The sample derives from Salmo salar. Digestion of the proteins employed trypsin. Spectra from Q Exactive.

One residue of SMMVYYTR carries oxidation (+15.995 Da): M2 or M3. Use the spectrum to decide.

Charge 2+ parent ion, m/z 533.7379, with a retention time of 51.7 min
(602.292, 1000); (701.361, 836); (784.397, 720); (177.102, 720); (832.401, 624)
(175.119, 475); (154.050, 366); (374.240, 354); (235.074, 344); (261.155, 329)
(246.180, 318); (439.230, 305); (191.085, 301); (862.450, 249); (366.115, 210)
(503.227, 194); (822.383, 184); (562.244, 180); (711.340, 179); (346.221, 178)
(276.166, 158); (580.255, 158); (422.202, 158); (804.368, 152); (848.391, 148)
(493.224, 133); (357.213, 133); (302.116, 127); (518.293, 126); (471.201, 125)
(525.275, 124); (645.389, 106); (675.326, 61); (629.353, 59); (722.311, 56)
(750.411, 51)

Ion(s) b2 at 235.074 and y6 at 832.401: match for M2, no match for M3. The modification sits at M2, so the peptide is SM(ox)MVYYTR.

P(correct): 98%
Peak labels:
* 602.292 = y4
* 701.361 = y5
* 832.401 = y6
* 175.119 = y1
* 235.074 = b2
* 439.230 = y3
* 366.115 = b3
* 276.166 = y2
* 422.202 = y3-NH3
* 302.116 = b3-CH4SO